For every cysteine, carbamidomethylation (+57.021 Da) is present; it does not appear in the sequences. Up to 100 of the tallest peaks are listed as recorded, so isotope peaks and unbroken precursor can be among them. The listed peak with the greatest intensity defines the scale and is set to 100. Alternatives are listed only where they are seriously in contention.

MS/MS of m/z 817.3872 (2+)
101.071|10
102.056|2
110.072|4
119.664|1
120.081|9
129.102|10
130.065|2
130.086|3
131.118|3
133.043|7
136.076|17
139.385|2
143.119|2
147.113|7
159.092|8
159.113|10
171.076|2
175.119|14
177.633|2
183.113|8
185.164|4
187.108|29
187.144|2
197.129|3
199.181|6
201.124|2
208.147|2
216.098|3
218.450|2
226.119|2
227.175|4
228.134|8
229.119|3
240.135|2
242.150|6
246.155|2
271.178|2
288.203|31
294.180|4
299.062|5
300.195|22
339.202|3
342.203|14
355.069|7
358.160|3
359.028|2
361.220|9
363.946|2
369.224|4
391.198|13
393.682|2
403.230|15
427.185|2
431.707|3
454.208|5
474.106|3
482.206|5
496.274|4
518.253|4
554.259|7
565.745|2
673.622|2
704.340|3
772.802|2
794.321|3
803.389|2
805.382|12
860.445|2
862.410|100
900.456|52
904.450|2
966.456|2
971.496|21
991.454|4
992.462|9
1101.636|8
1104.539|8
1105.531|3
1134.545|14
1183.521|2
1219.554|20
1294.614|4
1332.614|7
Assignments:
| m/z | ion |
|---|---|
| 175.119 | y1 +R |
| 288.203 | y2 +L |
| 403.230 | y3 +D |
| 518.253 | y4 +N[+0.9840] |
| 704.340 | y5 +W |
| 803.389 | y6 +V |
| 900.456 | y7 +P |
| 971.496 | y8 +A |
| 1134.545 | y9 +Y |
| 1294.614 | y10 +C |
| 271.178 | y2-17 |
| 482.206 | b4-18 |
| 102.056 | a1 |
| 133.043 | imm. C(cam) |
| 136.076 | imm. Y |
| 159.092 | imm. W |
Top candidate: EPLCYAPVWN[+0.9840]DLR
Confidence: 0.99
Chemical formula: C74H108N18O22S | Calculated monoisotopic mass: 1632.7606 Da | Mass error: -0.5 ppm | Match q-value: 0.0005 | Protein's organism: Trypanosoma brucei | Stretches of unproven order: E1-L3

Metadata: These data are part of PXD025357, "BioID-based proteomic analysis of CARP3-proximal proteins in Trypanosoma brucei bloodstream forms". Material from Trypanosoma brucei was analysed. Conditions of this sample: material: cells; time: bloodstream form. Proteins were cut into peptides with trypsin. Spectra from Q Exactive. These are deconvoluted peaks, so an ion of higher charge, the precursor included, can appear at its 1+ m/z.